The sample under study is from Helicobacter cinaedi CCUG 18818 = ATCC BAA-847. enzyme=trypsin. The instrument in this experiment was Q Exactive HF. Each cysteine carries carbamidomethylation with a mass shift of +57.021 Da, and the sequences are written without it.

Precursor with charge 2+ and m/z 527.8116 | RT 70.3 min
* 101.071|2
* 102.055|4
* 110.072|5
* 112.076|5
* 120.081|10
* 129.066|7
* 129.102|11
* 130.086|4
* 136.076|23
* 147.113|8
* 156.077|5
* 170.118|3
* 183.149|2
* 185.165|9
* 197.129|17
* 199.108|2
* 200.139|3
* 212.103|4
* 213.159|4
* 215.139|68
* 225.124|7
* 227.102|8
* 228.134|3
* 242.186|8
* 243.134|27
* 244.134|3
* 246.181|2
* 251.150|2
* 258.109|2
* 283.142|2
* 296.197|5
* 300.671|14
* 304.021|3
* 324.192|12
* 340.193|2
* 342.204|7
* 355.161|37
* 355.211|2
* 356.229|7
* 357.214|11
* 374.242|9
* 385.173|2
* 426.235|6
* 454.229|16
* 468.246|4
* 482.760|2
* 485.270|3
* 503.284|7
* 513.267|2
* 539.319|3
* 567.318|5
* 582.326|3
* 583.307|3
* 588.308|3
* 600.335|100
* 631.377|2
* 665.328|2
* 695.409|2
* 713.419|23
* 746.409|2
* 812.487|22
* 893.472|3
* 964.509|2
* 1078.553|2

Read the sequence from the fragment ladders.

In neutral form, the 2+ precursor at m/z 527.8116 has a mass of 1053.609 Da.

Take water plus a proton (19.018) as the start and read the y series from the C-terminus:
y1 147.113: +128.095 = K
y2 246.181: +99.068 = V
y3 374.242: +128.061 = Q
y4 503.284: +129.042 = E
y5 600.335: +97.051 = P
y6 713.419: +113.084 = L/I
y7 812.487: +99.068 = V
Beyond the last y ion, up to the whole peptide (MH+): 242.13 = possibly E + L/I, or K + N (order not shown)

We read the b series from the N-terminus, starting from a proton (1.007):
b2 243.134: +242.127 = possibly E + L/I, or K + N (order not shown)
b3 342.204: +99.070 = V

From these steps alone: <242.127>VLPEQVK. Each L may be isoleucine.

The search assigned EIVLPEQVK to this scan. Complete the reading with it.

242.127: EI, 242.127 by calculation
Its calculated mass is 1053.607 Da, and the precursor gives 1053.609.

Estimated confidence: 99%
Fragment ions: {"imm. Q": 101.07, "a1": 102.06, "y1-H2O": 129.10, "y1-NH3": 130.09, "y1": 147.11, "int. IV-CO": 185.17, "int. PE-CO": 199.11, "int. QV-CO": 200.14, "int. IV": 213.16, "a2": 215.14, "b2-H2O": 225.12, "int. PE": 227.10, "int. QV": 228.13, "b2": 243.13, "y2": 246.18, "int. EQ": 258.11, "y5(2+)": 300.67, "b3-H2O": 324.19, "b3": 342.20, "int. PEQ": 355.16, "y3-H2O": 356.23, "y6(2+)": 357.21, "y3": 374.24, "int. PEQV": 454.23, "int. LPEQ": 468.25, "y4-H2O": 485.27, "y4": 503.28, "y5-H2O": 582.33, "y5-NH3": 583.31, "y5": 600.34, "y6-H2O": 695.41, "y6": 713.42, "y7": 812.49}
Likely also present: ELYPNAFDKENLK (3+), giving y5 631.38, y6 746.41, y7 893.47, y8 964.51, y9 1078.55